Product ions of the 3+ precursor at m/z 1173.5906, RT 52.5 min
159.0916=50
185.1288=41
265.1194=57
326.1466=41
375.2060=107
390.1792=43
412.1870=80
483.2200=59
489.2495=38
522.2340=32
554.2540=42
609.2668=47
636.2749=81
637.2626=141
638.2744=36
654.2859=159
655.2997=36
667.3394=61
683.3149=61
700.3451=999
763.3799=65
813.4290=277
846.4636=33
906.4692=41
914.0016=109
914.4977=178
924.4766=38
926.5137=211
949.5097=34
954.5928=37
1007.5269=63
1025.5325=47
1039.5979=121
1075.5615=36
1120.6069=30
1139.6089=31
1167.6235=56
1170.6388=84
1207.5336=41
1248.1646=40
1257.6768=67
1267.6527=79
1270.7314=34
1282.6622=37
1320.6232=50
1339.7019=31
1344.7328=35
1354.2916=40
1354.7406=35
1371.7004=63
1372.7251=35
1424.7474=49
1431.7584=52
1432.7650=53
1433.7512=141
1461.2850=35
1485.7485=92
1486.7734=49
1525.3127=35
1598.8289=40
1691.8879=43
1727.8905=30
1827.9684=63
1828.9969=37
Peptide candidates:
#1 TYFAGNPPSNSALGSITIEINNSMILLPNNPMK [probable]
Modified residues: none; Molecular formula: C155H248N40O49S2; Monoisotopic mass: 3517.7585 Da; Error: -2.4 ppm; Explained intensity: 62%; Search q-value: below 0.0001; From protein: Zinc-dependent metalloprotease (Celly_0681, F0RBB3); Organism: Cellulophaga lytica; Measured neutral mass: 3517.750 Da; Order not shown by the fragments: T1-Y2, G5-N6, P7-A12, G14-I18, P28-N29, P31-K33
Fragment ions: {"185.1288": "int AL", "265.1194": "b2", "326.1466": "int PNN", "375.2060": "y3", "390.1792": "int FAGN", "412.1870": "b3", "483.2200": "b4", "489.2495": "y4", "522.2340": "b5-H2O", "554.2540": "int PPSNSA", "636.2749": "b6-H2O", "637.2626": "b6-NH3", "654.2859": "b6", "683.3149": "y6-NH3", "700.3451": "y6", "813.4290": "y7", "926.5137": "y8", "1039.5979": "y9", "1170.6388": "y10", "1207.5336": "b12", "1257.6768": "y11", "1320.6232": "b13", "1371.7004": "y12", "1424.7474": "y27-NH3 2+", "1485.7485": "y13", "1598.8289": "y14", "1727.8905": "y15"}

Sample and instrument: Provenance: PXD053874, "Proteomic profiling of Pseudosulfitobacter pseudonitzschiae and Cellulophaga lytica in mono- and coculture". Species listed for the study: Cellulophaga lytica and Pseudosulfitobacter pseudonitzschiae. The protein sample was treated with trypsin for digestion. The spectra come from Orbitrap Exploris 480, and fragmentation was by HCD.